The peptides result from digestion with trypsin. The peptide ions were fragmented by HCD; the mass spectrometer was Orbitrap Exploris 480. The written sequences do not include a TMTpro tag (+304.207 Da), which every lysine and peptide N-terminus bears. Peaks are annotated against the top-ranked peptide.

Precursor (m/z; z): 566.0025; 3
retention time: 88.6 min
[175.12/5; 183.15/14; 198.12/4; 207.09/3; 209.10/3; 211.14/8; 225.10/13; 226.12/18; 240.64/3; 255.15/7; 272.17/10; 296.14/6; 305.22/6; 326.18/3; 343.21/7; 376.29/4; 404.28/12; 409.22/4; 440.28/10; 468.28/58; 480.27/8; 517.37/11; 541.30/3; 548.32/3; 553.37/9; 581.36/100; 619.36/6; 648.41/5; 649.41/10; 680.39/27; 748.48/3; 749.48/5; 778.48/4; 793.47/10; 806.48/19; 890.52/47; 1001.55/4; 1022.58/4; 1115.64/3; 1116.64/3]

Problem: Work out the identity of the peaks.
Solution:
175.12  y1 +R
272.17  y2 +P
343.21  y3 +A
480.27  y4 +H
240.64  y4++
680.39  y6 +LS
793.47  y7 +L
890.52  y8 +P
1115.64  y10 +PQ
468.28  b1 +Y
581.36  b2 +L
806.48  b4 +PQ
255.15  y2-NH3
326.18  y3-NH3
1001.55  y9-NH3
440.28  a1
553.37  a2
778.48  a4
183.15  internal LP-CO
198.12  internal PQ-CO
207.09  internal SH-H2O
209.10  internal HA
211.14  internal LP
225.10  internal SH
226.12  internal PQ
296.14  internal SHA
409.22  internal LSHA
548.32  internal PLLSH
619.36  internal PLLSHA
305.22  whole tag
1116.64  y10 iso1

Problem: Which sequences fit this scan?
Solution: YLPQPLLSHAPR 99%

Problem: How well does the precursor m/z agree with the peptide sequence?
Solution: Computed m/z 566.0004, giving +3.8 ppm error.